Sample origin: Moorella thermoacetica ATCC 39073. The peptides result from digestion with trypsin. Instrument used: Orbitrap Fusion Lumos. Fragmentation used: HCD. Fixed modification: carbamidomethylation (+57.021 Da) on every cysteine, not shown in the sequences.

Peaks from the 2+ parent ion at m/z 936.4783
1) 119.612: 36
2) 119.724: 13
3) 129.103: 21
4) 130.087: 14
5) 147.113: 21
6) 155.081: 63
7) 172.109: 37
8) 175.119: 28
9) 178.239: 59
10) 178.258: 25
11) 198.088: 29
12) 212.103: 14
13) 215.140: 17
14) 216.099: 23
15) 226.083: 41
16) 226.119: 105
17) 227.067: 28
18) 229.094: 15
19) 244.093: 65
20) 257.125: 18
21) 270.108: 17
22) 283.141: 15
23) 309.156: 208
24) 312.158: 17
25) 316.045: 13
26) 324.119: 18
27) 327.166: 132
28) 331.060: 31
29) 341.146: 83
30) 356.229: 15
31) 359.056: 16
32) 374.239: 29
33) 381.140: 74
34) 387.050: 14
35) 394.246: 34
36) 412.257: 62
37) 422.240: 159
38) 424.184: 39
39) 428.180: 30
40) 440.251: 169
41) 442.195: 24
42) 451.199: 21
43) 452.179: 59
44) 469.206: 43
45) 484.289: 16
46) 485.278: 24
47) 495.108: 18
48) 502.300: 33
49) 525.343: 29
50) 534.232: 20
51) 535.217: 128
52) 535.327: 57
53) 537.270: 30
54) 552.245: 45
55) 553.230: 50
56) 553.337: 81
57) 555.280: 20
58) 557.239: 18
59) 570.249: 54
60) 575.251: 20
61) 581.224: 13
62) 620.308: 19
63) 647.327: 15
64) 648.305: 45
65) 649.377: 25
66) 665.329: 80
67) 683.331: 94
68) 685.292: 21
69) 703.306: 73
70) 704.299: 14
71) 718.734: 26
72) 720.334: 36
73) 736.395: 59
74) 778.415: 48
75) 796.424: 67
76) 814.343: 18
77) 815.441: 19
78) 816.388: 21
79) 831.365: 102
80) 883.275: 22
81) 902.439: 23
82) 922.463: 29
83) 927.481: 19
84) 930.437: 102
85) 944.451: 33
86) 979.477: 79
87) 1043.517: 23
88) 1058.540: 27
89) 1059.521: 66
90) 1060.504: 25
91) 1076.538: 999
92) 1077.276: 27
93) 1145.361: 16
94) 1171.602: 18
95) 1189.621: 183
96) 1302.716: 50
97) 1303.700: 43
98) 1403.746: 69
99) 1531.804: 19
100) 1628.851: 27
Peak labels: 147.113 is y1 +K, 374.239 is y3 +QV, 502.300 is y4 +Q, 649.377 is y5 +F, 736.395 is y6 +S, 922.463 is y8 +GE, 979.477 is y9 +G, 1076.538 is y10 +P, 1189.621 is y11 +I, 1302.716 is y12 +I, 1403.746 is y13 +T, 1531.804 is y15 +GA, 1628.851 is y16 +P, 244.093 is b2 +QD, 341.146 is b3 +P, 469.206 is b5 +GA, 570.249 is b6 +T, 683.331 is b7 +I, 796.424 is b8 +I, 129.103 is y1-H2O, 130.087 is y1-NH3, 356.229 is y3-H2O, 484.289 is y4-H2O, 485.278 is y4-NH3, 1058.540 is y10-H2O, 1059.521 is y10-NH3, 1171.602 is y11-H2O, 226.083 is b2-H2O, 227.067 is b2-NH3, 324.119 is b3-NH3, 381.140 is b4-NH3, 451.199 is b5-H2O, 452.179 is b5-NH3, 552.245 is b6-H2O, 553.230 is b6-NH3, 665.329 is b7-H2O, 778.415 is b8-H2O, 216.099 is a2, 927.481 is p-H2O^2, 155.081 is int(PG), 212.103 is int(PGG), 215.140 is int(TI), 226.119 is int(PGA), 257.125 is int(QQ), 270.108 is int(DPG), 327.166 is int(PGAT), 428.180 is int(PGGES), 440.251 is int(PGATI), 553.337 is int(PGATII)
Sequence: QDPGATIIPGGESFQQVK
Match probability: 0.99
PTMs: none; Formula: C82H130N22O28; Monoisotopic mass: 1870.9425 Da; Precursor error: -0.2 ppm; Matched intensity: 63%; Backbone bonds with an ion: 13 of 17; Precursor neutral mass: 1870.942 Da; Stretches of unproven order: Q1-D2, G4-A5, G11-E12, Q16-V17